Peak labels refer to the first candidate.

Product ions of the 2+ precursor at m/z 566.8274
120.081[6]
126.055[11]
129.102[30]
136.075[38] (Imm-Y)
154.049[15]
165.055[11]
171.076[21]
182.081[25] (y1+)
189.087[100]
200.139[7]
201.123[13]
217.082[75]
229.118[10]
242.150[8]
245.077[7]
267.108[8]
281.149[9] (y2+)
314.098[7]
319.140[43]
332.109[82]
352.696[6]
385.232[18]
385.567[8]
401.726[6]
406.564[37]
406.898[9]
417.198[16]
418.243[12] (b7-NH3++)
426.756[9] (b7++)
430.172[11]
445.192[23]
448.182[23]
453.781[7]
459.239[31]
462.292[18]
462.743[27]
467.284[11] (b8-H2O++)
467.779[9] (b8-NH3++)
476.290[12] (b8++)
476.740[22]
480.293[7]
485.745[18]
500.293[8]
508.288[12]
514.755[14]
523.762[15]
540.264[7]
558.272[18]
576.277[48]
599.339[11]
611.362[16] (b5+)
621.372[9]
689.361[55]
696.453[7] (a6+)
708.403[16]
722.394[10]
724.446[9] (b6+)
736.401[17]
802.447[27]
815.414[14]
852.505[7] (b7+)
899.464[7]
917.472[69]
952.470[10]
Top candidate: QRTPKIQVY (confidence 90%)
Modified residues: none
Chemical formula: C51H85N15O14
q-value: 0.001
Residues the ladder does not order: Q1-K5
Apparently also in the isolation window: SEDLLKEHY (2+, m/z 567.28): 217.082 b2+, 319.140 y2+, 332.109 b3+, 445.192 b4+, 448.182 y3+, 576.277 y4+, 689.361 y5+, 802.447 y6+, 815.414 b7+, 917.472 y7+, 952.470 b8+

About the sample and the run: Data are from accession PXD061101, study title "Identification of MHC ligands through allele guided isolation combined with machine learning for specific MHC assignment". In terms of species, the sample is from Homo sapiens. Sample conditions: strain: LP-1; material: cell line MHC class I immunopeptides; extract: 35% acetonitrile C18 elution. Which protease was used? None; the peptides were measured undigested. Instrument: Q Exactive, HCD.